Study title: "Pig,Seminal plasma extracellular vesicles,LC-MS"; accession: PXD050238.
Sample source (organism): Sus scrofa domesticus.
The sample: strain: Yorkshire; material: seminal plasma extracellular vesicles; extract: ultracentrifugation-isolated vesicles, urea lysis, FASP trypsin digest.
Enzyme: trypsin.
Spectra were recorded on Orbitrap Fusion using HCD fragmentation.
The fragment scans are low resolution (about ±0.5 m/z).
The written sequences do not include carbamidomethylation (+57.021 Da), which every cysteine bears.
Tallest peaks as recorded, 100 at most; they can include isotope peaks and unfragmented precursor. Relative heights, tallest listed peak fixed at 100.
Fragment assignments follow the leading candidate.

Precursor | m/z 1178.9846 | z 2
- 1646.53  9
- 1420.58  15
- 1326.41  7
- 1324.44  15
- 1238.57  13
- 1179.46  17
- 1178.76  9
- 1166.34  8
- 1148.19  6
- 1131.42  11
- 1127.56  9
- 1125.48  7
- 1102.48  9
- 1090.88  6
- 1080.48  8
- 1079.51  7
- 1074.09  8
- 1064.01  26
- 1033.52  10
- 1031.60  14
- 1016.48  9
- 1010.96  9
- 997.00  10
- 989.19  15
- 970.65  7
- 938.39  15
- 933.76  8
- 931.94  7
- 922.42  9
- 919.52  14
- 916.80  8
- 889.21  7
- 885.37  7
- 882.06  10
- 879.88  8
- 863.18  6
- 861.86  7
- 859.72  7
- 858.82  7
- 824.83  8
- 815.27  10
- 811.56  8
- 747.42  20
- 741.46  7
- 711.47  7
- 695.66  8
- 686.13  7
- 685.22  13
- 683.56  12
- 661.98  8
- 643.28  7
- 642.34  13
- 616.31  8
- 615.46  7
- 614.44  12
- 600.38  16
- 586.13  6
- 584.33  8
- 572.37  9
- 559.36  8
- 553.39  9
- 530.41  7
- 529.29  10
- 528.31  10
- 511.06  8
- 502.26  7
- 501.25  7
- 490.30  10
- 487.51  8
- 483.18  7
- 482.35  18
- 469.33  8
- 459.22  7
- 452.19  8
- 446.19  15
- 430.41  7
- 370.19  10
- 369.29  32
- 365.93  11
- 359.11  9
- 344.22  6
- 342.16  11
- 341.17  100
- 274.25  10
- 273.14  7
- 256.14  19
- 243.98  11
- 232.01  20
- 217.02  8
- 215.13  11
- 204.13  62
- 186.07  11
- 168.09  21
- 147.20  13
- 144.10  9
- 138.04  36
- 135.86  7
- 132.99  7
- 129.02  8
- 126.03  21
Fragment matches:
m/z 147.20: y_1
m/z 243.98: y_2
m/z 341.17: y_3
m/z 747.42: y_6
m/z 919.52: y_8
m/z 1079.51: y_9
m/z 1166.34: y_10
m/z 1324.44: y_12
m/z 232.01: b_2
m/z 430.41: b_4
m/z 600.38: b_6
m/z 1033.52: b_9
m/z 129.02: y_1-H2O
m/z 469.33: b_5-H2O
m/z 1102.48: b_10-H2O
m/z 1420.58: b_13-H2O
m/z 204.13: a_2
m/z 459.22: a_5
m/z 572.37: a_6
Rank 1: ACPTGLLCCSASCGN(+0.98)VCM(+15.99)PPK, 95%
Mods: deamidation on N15 and oxidation on M18 | Precursor mass error: +4.2 ppm | Matched intensity: 30% | Backbone bonds with an ion: 11 of 20 | Species: Sus scrofa | Observed mass: 2355.955 Da | Residues whose order the peaks leave open: A1-C2, P3-T4, G5-L6, L7-C9, S10-A11, G14-N15, V16-M18